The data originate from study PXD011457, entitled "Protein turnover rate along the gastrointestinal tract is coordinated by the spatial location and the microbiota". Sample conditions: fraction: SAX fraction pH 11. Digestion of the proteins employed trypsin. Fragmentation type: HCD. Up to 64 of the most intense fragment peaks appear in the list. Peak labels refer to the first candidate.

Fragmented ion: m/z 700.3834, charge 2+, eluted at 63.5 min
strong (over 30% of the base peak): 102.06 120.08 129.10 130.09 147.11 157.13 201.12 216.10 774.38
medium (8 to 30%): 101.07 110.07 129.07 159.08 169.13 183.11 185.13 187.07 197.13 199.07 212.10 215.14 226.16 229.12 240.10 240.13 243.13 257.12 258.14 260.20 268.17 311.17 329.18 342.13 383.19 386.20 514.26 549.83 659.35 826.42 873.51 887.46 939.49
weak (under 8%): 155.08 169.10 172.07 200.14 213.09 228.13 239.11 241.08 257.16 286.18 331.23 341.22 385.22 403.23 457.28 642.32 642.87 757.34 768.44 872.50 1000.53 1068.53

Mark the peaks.
- 147.11: y1 +K
- 403.23: y3 +QQ
- 659.35: y5 +QQ
- 774.38: y6 +D
- 887.46: y7 +I
- 185.13: b2 +AL
- 286.18: b3 +T
- 129.10: y1-H2O
- 130.09: y1-NH3
- 257.16: y2-H2O
- 258.14: y2-NH3
- 385.22: y3-H2O
- 386.20: y3-NH3
- 514.26: y4-NH3
- 642.32: y5-NH3
- 757.34: y6-NH3
- 268.17: b3-H2O
- 383.19: b4-NH3
- 157.13: a2
- 311.17: internal LTN-H2O
- 329.18: internal LTN
- 341.22: internal NLI
- 101.07: Q immonium

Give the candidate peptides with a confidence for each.
ALTNLIDQQQQK
P(correct): 99%
Competing matches: none

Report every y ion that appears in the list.
y1, y3, y5, y6 and y7.

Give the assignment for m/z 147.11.
m/z 147.11 corresponds to y1, i.e. the last residue (K), charge 1+.

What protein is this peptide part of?
Class E basic helix-loop-helix protein 40 (Bhlhe40, O35185), residues 106 to 117.

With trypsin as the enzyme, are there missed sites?
Count: 0.